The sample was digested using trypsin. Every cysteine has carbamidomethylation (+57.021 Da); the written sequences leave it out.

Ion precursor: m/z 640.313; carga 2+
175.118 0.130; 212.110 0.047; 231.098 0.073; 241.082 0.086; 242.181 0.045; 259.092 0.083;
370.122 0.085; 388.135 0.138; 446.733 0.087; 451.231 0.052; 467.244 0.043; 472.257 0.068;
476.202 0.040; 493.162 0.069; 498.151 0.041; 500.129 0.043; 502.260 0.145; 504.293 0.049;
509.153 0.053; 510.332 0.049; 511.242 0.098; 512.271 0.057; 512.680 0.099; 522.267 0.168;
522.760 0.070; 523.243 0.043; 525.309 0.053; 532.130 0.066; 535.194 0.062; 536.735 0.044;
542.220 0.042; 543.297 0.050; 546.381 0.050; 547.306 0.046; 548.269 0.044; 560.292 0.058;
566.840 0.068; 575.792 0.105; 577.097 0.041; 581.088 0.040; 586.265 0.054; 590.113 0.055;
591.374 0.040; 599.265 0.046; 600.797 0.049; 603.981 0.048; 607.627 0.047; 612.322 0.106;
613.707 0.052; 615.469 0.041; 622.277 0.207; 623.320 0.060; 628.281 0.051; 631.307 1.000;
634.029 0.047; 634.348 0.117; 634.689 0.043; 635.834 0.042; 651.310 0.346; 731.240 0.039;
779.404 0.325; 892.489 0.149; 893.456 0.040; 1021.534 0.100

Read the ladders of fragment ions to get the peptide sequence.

Precursor neutral mass is 1278.611 Da (m/z 640.313, charge state 2+).

Reading the y ions from the C-terminus, with water plus a proton (19.018) as the start:
y1 175.118: +156.100 = R
y3 451.231: +276.113 = possibly E + F
y4 522.267: +71.036 = A
y5 651.310: +129.043 = E
y6 779.404: +128.094 = K
y7 892.489: +113.085 = L/I
y8 1021.534: +129.045 = E
Interval from the last y ion to the full peptide (MH+): 258.08 = a mass that would fit E + E

Reading from the N-terminal end, the b series starts at a proton (1.007):
b2 259.092: +258.085 = a mass that would fit E + E
b3 388.135: +129.043 = E

The steps fix <258.085>ELKEA<276.113>R, where a mass stands for residues that they leave open. Leu and Ile weigh the same, so both are written L.

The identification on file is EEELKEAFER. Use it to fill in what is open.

- EE: calculated 258.085, observed 258.085
- FE: calculated 276.111, observed 276.113
The peptide's calculated mass is 1278.609 Da.

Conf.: high
Annotated peaks: 175.118 -> y1 | 231.098 -> a2 | 241.082 -> b2-H2O | 259.092 -> b2 | 370.122 -> b3-H2O | 388.135 -> b3 | 451.231 -> y3 | 502.260 -> y8-H2O^2 | 522.267 -> y4 | 575.792 -> y9^2 | 631.307 -> parent-H2O^2 | 651.310 -> y5 | 779.404 -> y6 | 892.489 -> y7 | 1021.534 -> y8